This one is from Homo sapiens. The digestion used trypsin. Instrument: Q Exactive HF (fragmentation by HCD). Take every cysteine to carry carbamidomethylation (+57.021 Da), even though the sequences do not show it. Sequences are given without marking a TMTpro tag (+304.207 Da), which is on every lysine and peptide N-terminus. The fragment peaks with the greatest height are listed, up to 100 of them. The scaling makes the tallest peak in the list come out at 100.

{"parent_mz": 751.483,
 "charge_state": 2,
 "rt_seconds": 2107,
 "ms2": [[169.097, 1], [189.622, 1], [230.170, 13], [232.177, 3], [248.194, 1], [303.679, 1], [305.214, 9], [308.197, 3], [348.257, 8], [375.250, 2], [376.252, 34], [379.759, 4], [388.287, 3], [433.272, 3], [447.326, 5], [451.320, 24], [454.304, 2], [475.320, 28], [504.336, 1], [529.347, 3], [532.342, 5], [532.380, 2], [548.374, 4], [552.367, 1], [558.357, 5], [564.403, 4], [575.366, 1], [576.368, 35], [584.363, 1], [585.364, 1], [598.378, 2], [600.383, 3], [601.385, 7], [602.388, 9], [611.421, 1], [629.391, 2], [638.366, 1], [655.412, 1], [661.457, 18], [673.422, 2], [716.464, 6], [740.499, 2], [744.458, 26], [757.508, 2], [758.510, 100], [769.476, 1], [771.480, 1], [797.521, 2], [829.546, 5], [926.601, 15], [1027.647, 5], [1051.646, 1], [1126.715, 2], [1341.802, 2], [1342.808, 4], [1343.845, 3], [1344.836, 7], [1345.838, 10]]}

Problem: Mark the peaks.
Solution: 758.510 y4, 576.368 b3, 376.252 b1, 475.320 b2, 744.458 b5, 451.320 y1, 661.457 y3, 926.601 y6, 305.214 intact tag, 348.257 a1, 716.464 a5, 447.326 a2, 1027.647 y7, 558.357 b3-H2O, 829.546 y5, 379.759 y4 2+, 564.403 y2, 548.374 a3, 308.197 int(PPI), 673.422 b4, 1126.715 y8, 740.499 y4-H2O, 1051.646 b8, 169.097 int(PA), 655.412 b4-H2O

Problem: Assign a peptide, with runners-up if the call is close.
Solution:
- AVTPAPPIK [very high]

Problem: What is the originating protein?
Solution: NADH dehydrogenase [ubiquinone] 1 alpha subcomplex subunit 7 (NDUFA7, O95182), residues 94 to 102.

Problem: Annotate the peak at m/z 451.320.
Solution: At m/z 451.320 the ion is y1, which denotes the last residue (K), charge 1+.

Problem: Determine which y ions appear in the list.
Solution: y1, y2, y3, y4, y5, y6, y7 and y8.